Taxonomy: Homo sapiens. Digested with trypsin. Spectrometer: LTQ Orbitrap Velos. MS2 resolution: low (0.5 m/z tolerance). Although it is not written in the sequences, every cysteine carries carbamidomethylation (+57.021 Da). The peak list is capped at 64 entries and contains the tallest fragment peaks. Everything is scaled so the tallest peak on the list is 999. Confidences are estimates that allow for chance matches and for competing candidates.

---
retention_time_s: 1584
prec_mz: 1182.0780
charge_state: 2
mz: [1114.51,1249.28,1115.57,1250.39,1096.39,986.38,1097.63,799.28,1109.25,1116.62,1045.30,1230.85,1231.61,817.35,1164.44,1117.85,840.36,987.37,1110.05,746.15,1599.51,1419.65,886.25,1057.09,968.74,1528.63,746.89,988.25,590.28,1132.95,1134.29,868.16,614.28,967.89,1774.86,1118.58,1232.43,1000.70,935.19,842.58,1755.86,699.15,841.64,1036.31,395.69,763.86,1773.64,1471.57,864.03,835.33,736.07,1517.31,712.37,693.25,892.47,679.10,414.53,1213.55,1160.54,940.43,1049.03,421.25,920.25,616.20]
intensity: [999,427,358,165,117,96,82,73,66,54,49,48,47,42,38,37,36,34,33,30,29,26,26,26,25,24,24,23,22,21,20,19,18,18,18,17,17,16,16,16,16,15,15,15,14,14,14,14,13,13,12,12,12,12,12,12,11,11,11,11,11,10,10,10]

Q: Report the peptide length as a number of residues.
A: Residues: 25.

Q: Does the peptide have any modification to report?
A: No modifications to list.

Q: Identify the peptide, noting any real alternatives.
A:
#1 SYLSGGAGAAGGGGADPGNKKWEQK - 99%

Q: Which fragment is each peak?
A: 590.28 -> y4 | 746.15 -> b9-H2O | 817.35 -> b10-H2O | 1045.30 -> b14-H2O | 1057.09 -> y23²⁺ | 1096.39 -> y9-H2O | 1114.51 -> y9 | 1115.57 -> y9 M+1 | 1134.29 -> b15 | 1249.28 -> b16 | 1250.39 -> b16 M+1 | 1528.63 -> y15 | 1599.51 -> y16

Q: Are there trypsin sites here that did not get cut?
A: 2, located after K20 and K21.

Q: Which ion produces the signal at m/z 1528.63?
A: The m/z 1528.63 peak is y15, meaning the last 15 residues (GGGGADPGNKKWEQK), charge 1+.

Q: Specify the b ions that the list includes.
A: b15 and b16.

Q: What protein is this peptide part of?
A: Transcriptional repressor protein YY1 (YY1, P25490), residues 184 to 208.